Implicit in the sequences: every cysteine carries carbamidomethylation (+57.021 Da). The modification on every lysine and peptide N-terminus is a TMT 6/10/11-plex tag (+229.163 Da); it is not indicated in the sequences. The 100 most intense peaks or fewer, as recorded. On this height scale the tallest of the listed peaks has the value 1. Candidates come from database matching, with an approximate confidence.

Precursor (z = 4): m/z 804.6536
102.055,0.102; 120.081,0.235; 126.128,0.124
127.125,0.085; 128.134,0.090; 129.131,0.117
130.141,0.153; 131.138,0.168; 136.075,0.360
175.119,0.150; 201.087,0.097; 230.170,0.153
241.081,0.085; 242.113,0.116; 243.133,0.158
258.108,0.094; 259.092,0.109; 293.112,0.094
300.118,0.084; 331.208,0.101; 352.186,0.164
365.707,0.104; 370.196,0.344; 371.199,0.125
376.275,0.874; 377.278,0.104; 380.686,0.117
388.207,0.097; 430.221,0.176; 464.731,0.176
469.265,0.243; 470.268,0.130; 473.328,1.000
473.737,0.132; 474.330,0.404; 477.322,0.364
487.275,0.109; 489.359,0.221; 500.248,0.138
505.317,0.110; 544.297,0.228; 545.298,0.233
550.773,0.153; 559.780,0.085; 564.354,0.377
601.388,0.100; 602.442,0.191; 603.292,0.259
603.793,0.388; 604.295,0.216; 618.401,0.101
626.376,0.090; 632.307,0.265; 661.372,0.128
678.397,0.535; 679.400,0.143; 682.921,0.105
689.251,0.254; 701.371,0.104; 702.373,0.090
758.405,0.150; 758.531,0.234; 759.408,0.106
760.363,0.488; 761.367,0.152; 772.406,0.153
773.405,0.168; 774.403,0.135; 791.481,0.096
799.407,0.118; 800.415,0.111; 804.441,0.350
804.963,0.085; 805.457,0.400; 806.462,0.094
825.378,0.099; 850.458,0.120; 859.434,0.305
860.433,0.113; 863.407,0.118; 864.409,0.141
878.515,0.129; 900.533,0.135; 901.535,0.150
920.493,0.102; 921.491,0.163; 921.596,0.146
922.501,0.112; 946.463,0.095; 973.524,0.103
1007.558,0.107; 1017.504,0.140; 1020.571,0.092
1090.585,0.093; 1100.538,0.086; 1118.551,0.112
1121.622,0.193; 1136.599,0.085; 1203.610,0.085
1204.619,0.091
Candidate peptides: {"DASEQVSATYEEQVAELEESLNSTK": 0.99}
PTMs: only the fixed ones
Chemical formula: C130[13C]8H221N31[15N]2O54
Theoretical neutral mass: 3214.5771 Da
Bond coverage: 14 of 24
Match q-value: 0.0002
Order taken from the database: D1-E4, Y10-L17
Annotated peaks: 376.28 y1 +K; 477.32 y2 +T; 564.35 y3 +S; 678.40 y4 +N; 791.48 y5 +L; 878.52 y6 +S; 1007.56 y7 +E; 1136.60 y8 +E; 632.31 b4; 760.36 b5 +Q; 859.43 b6 +V; 946.46 b7 +S; 1017.50 b8 +A; 1118.55 b9 +T; 661.37 y4-NH3; 1100.54 b9-H2O; 102.06 Imm-E; 136.08 Imm-Y; 230.17 intact tag; 126.13 reporter; 127.13 reporter; 128.13 reporter; 129.13 reporter; 130.14 reporter; 131.14 reporter; 377.28 y1 isotope; 679.40 y4 isotope; 761.37 b5 isotope; 860.43 b6 isotope

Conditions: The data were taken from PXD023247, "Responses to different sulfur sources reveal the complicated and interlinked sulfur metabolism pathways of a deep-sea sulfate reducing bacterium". Material from Oceanidesulfovibrio marinus was analysed. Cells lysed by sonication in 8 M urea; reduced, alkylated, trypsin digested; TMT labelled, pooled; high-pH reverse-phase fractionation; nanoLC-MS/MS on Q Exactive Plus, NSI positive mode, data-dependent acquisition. Enzyme: trypsin. Fragmentation was carried out by HCD, with Q Exactive Plus as the instrument.